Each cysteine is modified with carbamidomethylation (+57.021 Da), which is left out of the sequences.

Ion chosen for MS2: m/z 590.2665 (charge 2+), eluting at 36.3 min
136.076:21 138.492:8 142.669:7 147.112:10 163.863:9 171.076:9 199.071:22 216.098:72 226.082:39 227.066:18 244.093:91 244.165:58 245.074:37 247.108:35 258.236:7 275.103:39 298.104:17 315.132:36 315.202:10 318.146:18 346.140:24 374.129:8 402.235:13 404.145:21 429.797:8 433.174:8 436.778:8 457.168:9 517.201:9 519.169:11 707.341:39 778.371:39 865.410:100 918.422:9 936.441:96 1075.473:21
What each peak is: 147.112 [y1 +K], 244.165 [y2 +P], 315.202 [y3 +A], 402.235 [y4 +S], 707.341 [y6 +SW[Dioxidation]], 778.371 [y7 +A], 865.410 [y8 +S], 936.441 [y9 +A], 244.093 [b2 +NE], 315.132 [b3 +A], 918.422 [y9-H2O], 226.082 [b2-H2O], 227.066 [b2-NH3], 298.104 [b3-NH3], 216.098 [a2]
Sequences that fit:
* NEASASW[Dioxidation]SAPK (85%)
* none of these (15%)
Modified residues: dioxidation on W7; Theoretical neutral mass: 1178.5204 Da; Precursor error: -1.6 ppm; Matched intensity: 66%

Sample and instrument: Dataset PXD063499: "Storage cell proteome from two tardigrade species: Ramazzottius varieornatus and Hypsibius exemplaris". The study covers Ramazzottius varieornatus and Hypsibius exemplaris. Sample details: material: storage cells; treatment: starved 48 h. Proteolysis was carried out with trypsin. Spectra were acquired by HCD fragmentation; the instrument was Orbitrap Exploris 480.